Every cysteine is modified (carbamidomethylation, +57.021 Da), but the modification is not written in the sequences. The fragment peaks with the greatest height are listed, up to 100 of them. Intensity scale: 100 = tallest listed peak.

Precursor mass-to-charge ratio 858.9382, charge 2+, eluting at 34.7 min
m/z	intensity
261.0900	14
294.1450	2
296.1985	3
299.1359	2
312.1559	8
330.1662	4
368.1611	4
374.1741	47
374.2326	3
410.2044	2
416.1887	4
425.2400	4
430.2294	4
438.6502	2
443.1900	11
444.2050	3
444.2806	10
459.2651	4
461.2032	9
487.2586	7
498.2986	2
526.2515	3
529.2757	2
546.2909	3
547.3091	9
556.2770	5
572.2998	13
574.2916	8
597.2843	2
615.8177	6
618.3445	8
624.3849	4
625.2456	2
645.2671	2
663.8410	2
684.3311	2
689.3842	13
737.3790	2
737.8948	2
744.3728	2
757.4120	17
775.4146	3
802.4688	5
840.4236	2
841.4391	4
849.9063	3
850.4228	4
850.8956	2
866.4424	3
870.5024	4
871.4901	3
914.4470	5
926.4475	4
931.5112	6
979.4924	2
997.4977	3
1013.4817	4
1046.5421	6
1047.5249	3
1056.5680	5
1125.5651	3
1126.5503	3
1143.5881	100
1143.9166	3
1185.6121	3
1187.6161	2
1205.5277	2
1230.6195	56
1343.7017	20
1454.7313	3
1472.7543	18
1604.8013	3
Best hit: IMELSPDELAASLEAK
Assignment confidence: very strong, 99%
Modified residues: none
Calculated mass: 1715.8652 Da
Error: -1.9 ppm
Intensity explained: 67%
Cleavages seen: 10 of 15
Protein: Polyketide synthase (MXAN_4527, Q1D3S8)
Residues: 5158-5173
Protein's organism: Myxococcus xanthus
Stretches of unproven order: I1-M2, S12-K16
Fragment ions: 547.3091 (y5), 618.3445 (y6), 689.3842 (y7), 802.4688 (y8), 931.5112 (y9), 1046.5421 (y10), 1143.5881 (y11), 572.2998 (y11(2+)), 1230.6195 (y12), 615.8177 (y12(2+)), 1343.7017 (y13), 1472.7543 (y14), 374.1741 (b3), 487.2586 (b4), 574.2916 (b5), 330.1662 (y3-NH3), 1125.5651 (y11-H2O), 1126.5503 (y11-NH3), 663.8410 (y13-NH3(2+)), 1454.7313 (y14-H2O), 556.2770 (b5-H2O), 459.2651 (a4), 850.4228 (parent-NH3(2+)), 261.0900 (ME internal), 526.2515 (PDELA internal)
Probably co-isolated: GFYYEWLPTDPSIK [z=2] - 368.1611 (b3), 444.2806 (y4), 757.4120 (y7), 1056.5680 (y9), 1185.6121 (y10)

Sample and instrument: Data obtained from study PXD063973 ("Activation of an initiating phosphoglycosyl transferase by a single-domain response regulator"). The material is from Myxococcus xanthus DK 1622. Sample details: strain: DK1622 background; material: cells. The protease used was trypsin. For these measurements the instrument was Orbitrap Exploris 480 and fragmentation was done by HCD.